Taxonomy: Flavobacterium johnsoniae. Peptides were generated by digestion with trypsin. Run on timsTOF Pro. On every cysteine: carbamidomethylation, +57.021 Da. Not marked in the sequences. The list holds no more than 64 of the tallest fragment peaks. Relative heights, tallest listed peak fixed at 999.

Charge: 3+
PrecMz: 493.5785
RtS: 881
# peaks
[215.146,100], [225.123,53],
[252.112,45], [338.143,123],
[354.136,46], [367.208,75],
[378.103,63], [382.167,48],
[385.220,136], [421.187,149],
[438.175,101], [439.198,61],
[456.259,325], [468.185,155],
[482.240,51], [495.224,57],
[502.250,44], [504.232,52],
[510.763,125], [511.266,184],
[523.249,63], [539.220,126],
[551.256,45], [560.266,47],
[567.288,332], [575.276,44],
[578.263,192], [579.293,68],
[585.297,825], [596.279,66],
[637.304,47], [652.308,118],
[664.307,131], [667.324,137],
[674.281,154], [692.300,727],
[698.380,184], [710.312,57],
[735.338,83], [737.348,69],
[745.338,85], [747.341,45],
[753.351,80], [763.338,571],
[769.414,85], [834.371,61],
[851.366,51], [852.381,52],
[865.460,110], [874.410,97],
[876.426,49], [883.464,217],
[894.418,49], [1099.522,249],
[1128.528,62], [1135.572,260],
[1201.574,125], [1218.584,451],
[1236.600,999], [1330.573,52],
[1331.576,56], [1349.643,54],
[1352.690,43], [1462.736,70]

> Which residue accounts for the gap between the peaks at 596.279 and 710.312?
Here the gap is 114.033, a match for asparagine (N) with its residue mass of 114.043.

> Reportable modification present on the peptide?
No modification to report.

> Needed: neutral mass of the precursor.
1477.714 Da, obtained as 3 × (m/z − 1.00728).

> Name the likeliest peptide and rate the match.
  ELTDHNALEAHTK (99%)

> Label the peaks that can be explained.
385.220 → y3
456.259 → y4
585.297 → y5
698.380 → y6
769.414 → y7
883.464 → y8
510.763 → y9++
1236.600 → y11
596.279 → b5
710.312 → b6
894.418 → b8
367.208 → y3-H2O
567.288 → y5-H2O
865.460 → y8-H2O
502.250 → y9-NH3++
1218.584 → y11-H2O
225.123 → b2-H2O
578.263 → b5-H2O
692.300 → b6-H2O
763.338 → b7-H2O
382.167 → b7-H2O++
876.426 → b8-H2O
439.198 → b8-NH3++
438.175 → DHNA internal
468.185 → TDHN internal

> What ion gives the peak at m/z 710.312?
Assignment for m/z 710.312: b6, i.e. the first 6 residues (ELTDHN), charge 1+.

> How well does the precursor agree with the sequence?
The deviation from the calculated m/z of 493.5793 is -1.7 ppm.

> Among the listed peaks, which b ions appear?
b5, b6 and b8.